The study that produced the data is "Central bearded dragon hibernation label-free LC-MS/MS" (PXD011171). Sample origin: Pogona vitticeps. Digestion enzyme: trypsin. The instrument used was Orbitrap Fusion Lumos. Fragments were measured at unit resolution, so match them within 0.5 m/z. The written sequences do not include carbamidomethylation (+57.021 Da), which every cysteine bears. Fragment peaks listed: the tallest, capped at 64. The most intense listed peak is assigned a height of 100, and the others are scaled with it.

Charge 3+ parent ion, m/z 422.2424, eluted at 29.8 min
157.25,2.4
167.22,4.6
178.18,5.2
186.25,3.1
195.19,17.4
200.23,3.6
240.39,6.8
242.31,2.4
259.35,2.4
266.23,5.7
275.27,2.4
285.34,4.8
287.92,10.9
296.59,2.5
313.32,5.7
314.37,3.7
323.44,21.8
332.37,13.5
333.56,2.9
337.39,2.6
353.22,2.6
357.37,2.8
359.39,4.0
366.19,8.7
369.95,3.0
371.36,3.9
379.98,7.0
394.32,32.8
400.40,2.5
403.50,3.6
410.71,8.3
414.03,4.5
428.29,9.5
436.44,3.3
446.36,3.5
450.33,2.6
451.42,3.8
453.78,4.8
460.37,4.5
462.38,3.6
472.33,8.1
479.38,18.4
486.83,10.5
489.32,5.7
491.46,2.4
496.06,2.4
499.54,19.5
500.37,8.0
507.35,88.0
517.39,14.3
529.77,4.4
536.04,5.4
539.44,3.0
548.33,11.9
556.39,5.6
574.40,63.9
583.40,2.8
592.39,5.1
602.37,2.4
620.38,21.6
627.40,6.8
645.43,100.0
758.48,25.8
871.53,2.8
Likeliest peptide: GHAGAIIAGGKGGAK
ID confidence: almost certain, 99%
Elemental formula: C54H93N19O16 | Theoretical neutral mass: 1263.7048 Da | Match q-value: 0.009 | Source protein: Succinate--CoA ligase [ADP/GDP-forming] subunit alpha, mitochondrial (SUCLG1, A0A6J0VF83) | Species: Pogona vitticeps | Neutral mass: 1263.705 Da | Stretches of unproven order: G1-H2, G4-A5, G13-K15
Labelled peaks: {"b2": 195.19, "y2-H2O": 200.23, "b3": 266.23, "y3": 275.27, "y7++": 287.92, "y8++": 323.44, "y4": 332.37, "y9++": 379.98, "b5": 394.32, "y10++": 436.44, "y5": 460.37, "a6": 479.38, "b12-H2O++": 486.83, "b6-H2O": 489.32, "b6": 507.35, "y6": 517.39, "y13++": 536.04, "y7": 574.40, "b7-H2O": 602.37, "b7": 620.38, "y8": 645.43, "y9": 758.48, "y10": 871.53}